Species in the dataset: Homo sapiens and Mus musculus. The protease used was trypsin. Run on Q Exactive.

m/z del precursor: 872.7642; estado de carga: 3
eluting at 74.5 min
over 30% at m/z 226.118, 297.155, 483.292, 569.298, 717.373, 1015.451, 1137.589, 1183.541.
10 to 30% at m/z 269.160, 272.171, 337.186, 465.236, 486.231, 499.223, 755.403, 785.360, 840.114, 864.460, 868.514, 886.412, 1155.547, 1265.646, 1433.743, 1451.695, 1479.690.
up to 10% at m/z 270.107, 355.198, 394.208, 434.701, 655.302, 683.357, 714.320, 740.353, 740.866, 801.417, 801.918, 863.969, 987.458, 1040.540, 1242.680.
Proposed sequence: RAEEPMATEPAPAGAPGDLGSQPPAAK
Match confidence: strong
Modifications: none; Chemical formula: C111H178N32O39S; Explained intensity: 86%; Bonds covered: 11 of 26; Precursor neutral mass: 2615.271 Da; Specificity: one end was not made by the enzyme
Marked peaks: 483.292: y5; 755.403: y8; 1040.540: y11; 1137.589: y12; 569.298: y12^2; 1265.646: y14; 1433.743: y16; 717.373: y16^2; 801.417: y18^2; 486.231: b4; 714.320: b6; 785.360: b7; 886.412: b8; 1015.451: b9; 1183.541: b11; 1479.690: b15; 740.353: b15^2; 434.701: b8-18^2; 499.223: b9-18^2; 1155.547: b24-18^2; 987.458: a9; 1451.695: a15; 226.118: int(QP); 270.107: int(PGD); 297.155: int(APAG); 337.186: int(PAPA); 394.208: int(QPPA); 801.918: y18^2 M+1